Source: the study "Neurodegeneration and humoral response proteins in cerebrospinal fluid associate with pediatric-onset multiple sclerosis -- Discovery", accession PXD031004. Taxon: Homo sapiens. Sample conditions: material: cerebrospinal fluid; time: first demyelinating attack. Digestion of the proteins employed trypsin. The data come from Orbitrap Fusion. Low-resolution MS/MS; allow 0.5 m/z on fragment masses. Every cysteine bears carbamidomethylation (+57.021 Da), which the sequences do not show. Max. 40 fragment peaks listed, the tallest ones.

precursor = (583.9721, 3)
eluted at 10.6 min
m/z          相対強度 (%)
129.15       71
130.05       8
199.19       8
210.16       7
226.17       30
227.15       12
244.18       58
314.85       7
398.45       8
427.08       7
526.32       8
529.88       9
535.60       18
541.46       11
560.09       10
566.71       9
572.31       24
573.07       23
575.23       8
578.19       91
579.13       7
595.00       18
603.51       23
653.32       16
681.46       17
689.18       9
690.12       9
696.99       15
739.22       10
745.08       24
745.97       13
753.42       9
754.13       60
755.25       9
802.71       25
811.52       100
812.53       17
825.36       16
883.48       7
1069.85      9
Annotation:
883.48 → y7
1069.85 → y8 +W
696.99 → y11++ +SVH
811.52 → y13++ +DN
541.46 → y13+++
681.46 → b6
129.15 → y1-H2O
595.00 → y9-H2O++
427.08 → b4-H2O
226.17 → b2-H2O or y2-H2O
244.18 → y2 or b2
535.60 → y8++ or b13+++
653.32 → y10++ or a6
745.08 → b12-H2O++ or y12-H2O++
754.13 → y12++ or b12++
802.71 → b13++ or y13-H2O++
578.19 → precursor-H2O+++
Candidate sequences:
  KDNSVHWERPQ[Deamidated]KPK, 0.55
Neutral mass: 1748.894 Da